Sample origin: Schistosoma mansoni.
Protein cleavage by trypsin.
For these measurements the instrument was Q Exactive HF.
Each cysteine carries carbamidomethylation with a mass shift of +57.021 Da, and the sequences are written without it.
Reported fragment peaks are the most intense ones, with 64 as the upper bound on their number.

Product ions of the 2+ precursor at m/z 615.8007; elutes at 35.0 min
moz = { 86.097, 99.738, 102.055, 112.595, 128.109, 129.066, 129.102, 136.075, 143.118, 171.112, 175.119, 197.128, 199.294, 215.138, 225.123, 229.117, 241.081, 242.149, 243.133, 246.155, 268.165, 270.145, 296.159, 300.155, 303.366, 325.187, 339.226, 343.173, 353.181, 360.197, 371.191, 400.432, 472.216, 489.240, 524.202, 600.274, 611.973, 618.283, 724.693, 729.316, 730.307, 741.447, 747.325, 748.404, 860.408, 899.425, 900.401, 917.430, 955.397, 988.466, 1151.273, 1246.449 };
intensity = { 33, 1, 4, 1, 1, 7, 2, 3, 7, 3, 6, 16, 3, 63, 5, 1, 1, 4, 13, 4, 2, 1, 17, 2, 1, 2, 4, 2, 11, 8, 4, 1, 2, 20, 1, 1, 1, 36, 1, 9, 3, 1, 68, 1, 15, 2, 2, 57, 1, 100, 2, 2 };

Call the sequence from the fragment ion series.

The precursor has m/z 615.8007 and charge 2+, which gives a neutral mass of 1229.587 Da.

Here is the y series, read from the C-terminus and starting from water plus a proton (19.018):
y1 175.119: +156.101 = R
y2 246.155: +71.036 = A
y3 360.197: +114.042 = N
y4 489.240: +129.043 = E
y5 618.283: +129.043 = E
y6 747.325: +129.042 = E
y7 860.408: +113.083 = L/I
y8 917.430: +57.022 = G
y9 988.466: +71.036 = A
MH+ - last y ion: 242.13 = possibly E + L/I, or K + N

With a proton (1.007) as the starting point, the b ladder from the N-terminus reads:
b2 243.133: +242.126 = possibly E + L/I, or K + N
b? 371.191: +128.058 = possibly Q, or A + G

The steps fix <242.126>AGLEEENAR, where a mass stands for residues that they leave open. L = Leu or Ile.

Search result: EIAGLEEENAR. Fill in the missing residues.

242.126 = EI (calculated 242.127)
Peptide mass: 1229.589 Da (calculated).

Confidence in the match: 99%
Labelled peaks:
988.466  y(9)
747.325  y(6)
215.138  a(2)
917.430  y(8)
618.283  y(5)
86.097  imm. L/I
489.240  y(4)
296.159  b(3)-H2O
860.408  y(7)
243.133  b(2)
353.181  b(4)-H2O
729.316  y(6)-H2O
360.197  y(3)
129.066  internal-AG
143.118  internal-GL-CO
175.119  y(1)
225.123  b(2)-H2O
102.055  a(1)
371.191  b(4)
246.155  y(2)
242.149  internal-IAG
171.112  internal-GL
900.401  y(8)-NH3
899.425  y(8)-H2O
343.173  y(3)-NH3
300.155  internal-GLE
472.216  y(4)-NH3
600.274  y(5)-H2O